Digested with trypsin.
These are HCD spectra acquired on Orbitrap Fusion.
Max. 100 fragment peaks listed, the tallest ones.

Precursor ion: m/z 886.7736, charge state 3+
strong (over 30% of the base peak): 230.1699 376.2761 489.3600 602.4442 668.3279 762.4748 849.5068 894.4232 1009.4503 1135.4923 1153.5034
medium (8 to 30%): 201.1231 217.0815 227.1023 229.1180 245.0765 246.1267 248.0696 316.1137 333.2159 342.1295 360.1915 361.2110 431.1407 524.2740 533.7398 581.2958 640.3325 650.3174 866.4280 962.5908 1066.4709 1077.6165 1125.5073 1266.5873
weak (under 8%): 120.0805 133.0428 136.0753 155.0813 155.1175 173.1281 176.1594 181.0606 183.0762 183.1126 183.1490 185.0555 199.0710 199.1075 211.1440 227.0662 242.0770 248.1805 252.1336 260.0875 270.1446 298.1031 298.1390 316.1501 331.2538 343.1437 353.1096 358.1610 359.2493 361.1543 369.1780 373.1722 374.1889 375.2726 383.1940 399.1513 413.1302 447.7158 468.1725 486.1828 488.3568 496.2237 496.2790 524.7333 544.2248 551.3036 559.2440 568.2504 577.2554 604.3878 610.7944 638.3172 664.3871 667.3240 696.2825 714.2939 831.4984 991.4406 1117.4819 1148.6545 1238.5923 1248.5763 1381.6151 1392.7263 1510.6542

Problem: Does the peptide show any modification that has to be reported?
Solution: Yes, this peptide has a TMT 6/10/11-plex tag on the N-terminus, carbamidomethylation on C17 and a TMT 6/10/11-plex tag on K20.

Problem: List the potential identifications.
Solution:
* [TMT6plex]-MYGSPEDGSIDEADLSC[Carbamidomethyl]ILK[TMT6plex]	near certain, 99%

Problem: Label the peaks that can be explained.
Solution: y1 at 376.2761; y2 at 489.3600; y3 at 602.4442; y4 at 762.4748; y5 at 849.5068; y6 at 962.5908; y7 at 1077.6165; y8 at 1148.6545; y10 at 1392.7263; b1 at 361.2110; b2 at 524.2740; b3 at 581.2958; b4 at 668.3279; b6 at 894.4232; b7 at 1009.4503; b8 at 1066.4709; b9 at 1153.5034; b10 at 1266.5873; b11 at 1381.6151; b12 at 1510.6542; y1-NH3 at 359.2493; y5-H2O at 831.4984; b4-H2O at 650.3174; b7-H2O at 991.4406; b9-H2O at 1135.4923; b10-H2O at 1248.5763; a1 at 333.2159; a2 at 496.2790; a4 at 640.3325; a6 at 866.4280; a9 at 1125.5073; a10 at 1238.5923; internal-SI-CO at 173.1281; internal-SI-H2O at 183.1126; internal-PE-CO at 199.1075; internal-SI at 201.1231; internal-ED-CO at 217.0815; internal-ED-H2O at 227.0662; internal-PE at 227.1023; internal-ID at 229.1180; internal-DGS-H2O at 242.0770; internal-ED at 245.0765; internal-SC[Carbamidomethyl] at 248.0696; internal-DGS at 260.0875; internal-DEA-H2O at 298.1031; internal-SID-H2O at 298.1390; internal-DEA at 316.1137; internal-SID at 316.1501; internal-PED at 342.1295; internal-LSC[Carbamidomethyl]-H2O at 343.1437; internal-IDE at 358.1610; internal-LSC[Carbamidomethyl] at 361.1543; internal-DGSI at 373.1722; internal-PEDG at 399.1513; internal-DEAD at 431.1407; internal-PEDGS at 486.1828; C(cam) immonium at 133.0428; Y immonium at 136.0753; intact tag at 230.1699

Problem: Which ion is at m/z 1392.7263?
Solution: That peak, m/z 1392.7263, is y10: the last 10 residues (DEADLSCILK), charge 1+.

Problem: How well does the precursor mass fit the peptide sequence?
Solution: With a calculated m/z of 886.7729, the error comes to +0.7 ppm.